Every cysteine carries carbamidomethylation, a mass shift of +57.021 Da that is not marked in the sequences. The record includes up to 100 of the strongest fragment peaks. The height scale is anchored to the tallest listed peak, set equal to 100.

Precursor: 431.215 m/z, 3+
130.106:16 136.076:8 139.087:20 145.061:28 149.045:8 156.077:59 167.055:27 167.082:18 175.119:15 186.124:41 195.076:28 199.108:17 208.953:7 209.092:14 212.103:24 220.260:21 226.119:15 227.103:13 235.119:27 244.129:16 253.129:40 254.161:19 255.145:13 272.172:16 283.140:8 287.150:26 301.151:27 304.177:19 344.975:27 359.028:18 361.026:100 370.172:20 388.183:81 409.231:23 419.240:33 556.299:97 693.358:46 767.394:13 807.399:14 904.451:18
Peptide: SGKDPNHFRPH
Confidence: 0.99
Other possibilities: n/a
PTMs: none | Formula: C56H82N20O16 | Monoisotopic mass: 1290.6218 Da | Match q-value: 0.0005 | Termini: one end was not made by the enzyme
Peaks accounted for: 156.077 [y(1)]; 253.129 [y(2)]; 409.231 [y(3)]; 556.299 [y(4)]; 693.358 [y(5)]; 807.399 [y(6)]; 904.451 [y(7)]; 145.061 [b(2)]; 388.183 [b(4)]; 235.119 [y(2)-H2O]; 255.145 [b(3)-H2O]; 370.172 [b(4)-H2O]; 186.124 [internal GK]; 212.103 [internal PN]; 244.129 [internal KD]; 254.161 [internal RP]; 301.151 [internal GKD]; 304.177 [internal FR]

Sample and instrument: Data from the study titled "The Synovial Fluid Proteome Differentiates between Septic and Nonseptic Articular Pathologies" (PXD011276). The sample was obtained from Equus caballus. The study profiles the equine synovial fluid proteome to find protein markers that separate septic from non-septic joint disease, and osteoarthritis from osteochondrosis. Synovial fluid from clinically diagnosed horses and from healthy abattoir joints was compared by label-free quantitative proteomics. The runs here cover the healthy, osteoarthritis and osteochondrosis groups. Sample conditions: material: synovial fluid; health: healthy; collection: post mortem, abattoir; extract: ProteoMiner low-abundance protein enrichment, on-bead tryptic digest. Proteins were digested with trypsin. Acquisition instrument: Q Exactive.